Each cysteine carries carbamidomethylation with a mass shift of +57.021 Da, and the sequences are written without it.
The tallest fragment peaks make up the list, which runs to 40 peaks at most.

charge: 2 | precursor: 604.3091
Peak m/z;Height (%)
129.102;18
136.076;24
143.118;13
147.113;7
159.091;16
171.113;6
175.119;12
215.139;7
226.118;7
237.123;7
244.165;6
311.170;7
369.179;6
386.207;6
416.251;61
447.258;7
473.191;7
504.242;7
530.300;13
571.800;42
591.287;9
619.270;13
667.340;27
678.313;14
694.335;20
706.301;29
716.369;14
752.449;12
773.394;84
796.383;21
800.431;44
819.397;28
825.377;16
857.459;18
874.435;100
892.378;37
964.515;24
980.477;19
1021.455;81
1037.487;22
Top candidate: AVYTGWNPATK - 0.99
Share of listed intensity explained: 43% | Bonds covered: 7 of 10 | Taxon: Chlamydomonas reinhardtii | Observed mass: 1206.604 Da
Fragment assignments: 129.102 [y1-H2O], 136.076 [Imm-Y], 143.118 [a2], 147.113 [y1], 159.091 [Imm-W], 171.113 [b2], 416.251 [y4], 530.300 [y5], 678.313 [b6], 716.369 [y6], 773.394 [y7], 874.435 [y8], 1037.487 [y9]

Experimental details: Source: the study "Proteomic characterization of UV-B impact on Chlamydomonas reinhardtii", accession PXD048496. Organism: Chlamydomonas reinhardtii. Recorded for this sample: material: cells, membrane-enriched pellet; treatment: UV-B; time: 16 h; medium: High Salt Medium. The digest was prepared with trypsin. Note that the instrument was Q Exactive HF.